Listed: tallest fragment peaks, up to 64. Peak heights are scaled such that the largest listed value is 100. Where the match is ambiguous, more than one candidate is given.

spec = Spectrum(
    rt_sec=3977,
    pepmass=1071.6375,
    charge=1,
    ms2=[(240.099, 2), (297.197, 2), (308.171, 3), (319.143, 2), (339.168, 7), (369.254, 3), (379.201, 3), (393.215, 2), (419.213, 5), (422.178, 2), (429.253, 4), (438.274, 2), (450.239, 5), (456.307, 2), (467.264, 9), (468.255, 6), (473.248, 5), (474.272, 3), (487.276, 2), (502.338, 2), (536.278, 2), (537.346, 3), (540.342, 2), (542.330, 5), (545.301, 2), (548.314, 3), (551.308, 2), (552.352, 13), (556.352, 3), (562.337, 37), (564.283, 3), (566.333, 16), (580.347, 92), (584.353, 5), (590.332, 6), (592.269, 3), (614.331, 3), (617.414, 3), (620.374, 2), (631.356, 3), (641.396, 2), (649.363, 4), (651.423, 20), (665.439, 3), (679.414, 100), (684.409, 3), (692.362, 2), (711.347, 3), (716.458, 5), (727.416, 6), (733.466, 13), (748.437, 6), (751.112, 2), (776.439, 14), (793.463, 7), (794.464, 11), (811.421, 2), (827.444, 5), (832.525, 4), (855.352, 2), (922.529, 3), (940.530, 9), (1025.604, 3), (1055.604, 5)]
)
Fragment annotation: y3 +NFI = 393.215; y6 +KLV = 733.466; y7 +V = 832.525; b2 +(-17.03)-QQ = 240.099; b3 +V = 339.168; b4 +K = 467.264; b5 +L = 580.347; b6 +V = 679.414; b7 +N = 793.463; b8 +F = 940.530; y4-H2O = 474.272; b4-NH3 = 450.239; b5-H2O = 562.337; b7-NH3 = 776.439; a5 = 552.352; a6 = 651.423
Putative peptide: (-17.03)-QQVKLVNFI (prob. 99%)
Elemental formula: C51H82N12O13
Share of listed intensity explained: 66%
Cleavages seen: 7 of 8
Source protein: Zinc finger protein 277 (ZNF277, Q9NRM2)
Position in protein: 342-350
Residues whose order the peaks leave open: Q1-Q2

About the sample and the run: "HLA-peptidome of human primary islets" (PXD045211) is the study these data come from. Sample organism: Homo sapiens. Experimental condition: material: pancreatic islets; clinical group: non-diabetic donor; treatment: none (untreated); extract: HLA class I-bound peptides (W6/32 immunoprecipitation). Measurement was carried out with no protease digestion. Spectra from timsTOF SCP.